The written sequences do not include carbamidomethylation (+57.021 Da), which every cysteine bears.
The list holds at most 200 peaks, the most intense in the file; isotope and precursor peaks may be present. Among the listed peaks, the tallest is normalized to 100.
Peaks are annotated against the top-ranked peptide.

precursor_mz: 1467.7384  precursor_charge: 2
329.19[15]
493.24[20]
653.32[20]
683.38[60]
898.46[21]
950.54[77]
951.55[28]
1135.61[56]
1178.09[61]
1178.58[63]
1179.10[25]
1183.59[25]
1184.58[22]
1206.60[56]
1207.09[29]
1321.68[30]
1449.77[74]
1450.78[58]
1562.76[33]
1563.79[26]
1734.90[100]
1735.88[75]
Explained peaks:
329.19	y3
683.38	y7
950.54	y10
1135.61	y13
1321.68	y15
1449.77	y16
1734.90	y19
1178.09	y26^2
1206.60	y27^2
1183.59	b14-NH3
493.24	internal PP[Oxidation]GPAG
951.55	y10 isotope
1178.58	y26^2 isotope
1207.09	y27^2 isotope
1450.78	y16 isotope
Peptide matches:
1. GPTGPIGPP[Oxidation]GPAGQP[Oxidation]GDKGEGGAPGLP[Oxidation]GIAGPR (prob. 30%)
Precursor neutral mass: 2933.462 Da

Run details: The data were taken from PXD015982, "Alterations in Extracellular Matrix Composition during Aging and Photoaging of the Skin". The sample was obtained from Homo sapiens. Experimental condition: material: skin, inner arm (sun-protected); extract: insoluble ECM fraction (CNBr digest). The proteins underwent trypsin digestion. Recorded on LTQ Orbitrap Velos.